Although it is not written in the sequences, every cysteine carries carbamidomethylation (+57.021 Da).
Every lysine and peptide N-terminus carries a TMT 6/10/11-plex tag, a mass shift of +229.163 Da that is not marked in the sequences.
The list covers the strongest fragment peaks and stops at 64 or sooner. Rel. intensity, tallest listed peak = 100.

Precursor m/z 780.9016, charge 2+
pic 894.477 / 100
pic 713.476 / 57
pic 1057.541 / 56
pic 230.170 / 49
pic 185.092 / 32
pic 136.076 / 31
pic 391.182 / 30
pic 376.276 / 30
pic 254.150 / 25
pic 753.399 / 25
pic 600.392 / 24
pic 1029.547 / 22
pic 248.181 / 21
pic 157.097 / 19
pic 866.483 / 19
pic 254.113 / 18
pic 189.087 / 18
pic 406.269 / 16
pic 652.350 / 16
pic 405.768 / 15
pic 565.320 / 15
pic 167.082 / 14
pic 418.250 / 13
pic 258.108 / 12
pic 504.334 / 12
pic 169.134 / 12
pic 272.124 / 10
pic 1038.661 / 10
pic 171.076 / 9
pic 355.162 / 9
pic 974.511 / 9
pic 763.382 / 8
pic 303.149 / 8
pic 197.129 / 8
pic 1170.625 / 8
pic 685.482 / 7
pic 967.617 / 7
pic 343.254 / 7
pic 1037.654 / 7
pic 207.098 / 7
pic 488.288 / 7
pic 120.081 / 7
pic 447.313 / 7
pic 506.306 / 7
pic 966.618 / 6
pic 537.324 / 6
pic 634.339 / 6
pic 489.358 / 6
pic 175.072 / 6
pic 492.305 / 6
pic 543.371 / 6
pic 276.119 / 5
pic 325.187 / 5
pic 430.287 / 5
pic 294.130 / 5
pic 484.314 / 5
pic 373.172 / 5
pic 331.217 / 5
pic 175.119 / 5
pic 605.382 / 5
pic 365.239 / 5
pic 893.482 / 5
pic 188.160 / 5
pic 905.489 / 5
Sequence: TSFSELYLPSST - almost certain
Modified residues: only the fixed ones
Chemical formula: C68[13C]4H110N13[15N]O24
Monoisotopic mass: 1559.7922 Da
Matched intensity: 48%
Bonds covered: 9 of 11
From protein: Enolase-phosphatase E1 (ENOPH1, Q9UHY7)
Order not shown by the fragments: E5-L6, S11-T12
Peak identities:
pic 894.477 / 100 "b6"
pic 713.476 / 57 "?"
pic 1057.541 / 56 "b7"
pic 230.170 / 49 "tag ion"
pic 185.092 / 32 "?"
pic 136.076 / 31 "imm(Y)"
pic 391.182 / 30 "y4"
pic 376.276 / 30 "?"
pic 254.150 / 25 "?"
pic 753.399 / 25 "?"
pic 600.392 / 24 "?"
pic 1029.547 / 22 "a7"
pic 248.181 / 21 "?"
pic 157.097 / 19 "?"
pic 866.483 / 19 "a6"
pic 254.113 / 18 "int(PSS-H2O)"
pic 189.087 / 18 "y2-H2O"
pic 406.269 / 16 "?"
pic 652.350 / 16 "b4"
pic 405.768 / 15 "?"
pic 565.320 / 15 "b3"
pic 167.082 / 14 "?"
pic 418.250 / 13 "b2"
pic 258.108 / 12 "?"
pic 504.334 / 12 "?"
pic 169.134 / 12 "?"
pic 272.124 / 10 "int(PSS)"
pic 1038.661 / 10 "?"
pic 171.076 / 9 "?"
pic 355.162 / 9 "?"
pic 974.511 / 9 "?"
pic 763.382 / 8 "b5-H2O"
pic 303.149 / 8 "?"
pic 197.129 / 8 "?"
pic 1170.625 / 8 "b8"
pic 685.482 / 7 "?"
pic 967.617 / 7 "?"
pic 343.254 / 7 "?"
pic 1037.654 / 7 "?"
pic 207.098 / 7 "y2"
pic 488.288 / 7 "?"
pic 120.081 / 7 "imm(F)"
pic 447.313 / 7 "?"
pic 506.306 / 7 "?"
pic 966.618 / 6 "?"
pic 537.324 / 6 "a3"
pic 634.339 / 6 "b4-H2O"
pic 489.358 / 6 "?"
pic 175.072 / 6 "?"
pic 492.305 / 6 "?"
pic 543.371 / 6 "?"
pic 276.119 / 5 "y3-H2O"
pic 325.187 / 5 "?"
pic 430.287 / 5 "?"
pic 294.130 / 5 "y3"
pic 484.314 / 5 "?"
pic 373.172 / 5 "y4-H2O"
pic 331.217 / 5 "b1"
pic 175.119 / 5 "?"
pic 605.382 / 5 "?"
pic 365.239 / 5 "?"
pic 893.482 / 5 "?"
pic 188.160 / 5 "?"
pic 905.489 / 5 "?"

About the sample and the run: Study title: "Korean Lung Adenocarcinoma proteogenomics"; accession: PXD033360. The sample was prepared from Homo sapiens. Sample details: material: lung tissue; clinical group: never-smoker lung adenocarcinoma without EGFR or ALK alteration; extract: tryptic peptides, high-pH reversed-phase fraction, global proteome; fraction: 22. Enzyme used for proteolysis: trypsin. Fragment spectra were generated by HCD and measured on Q Exactive.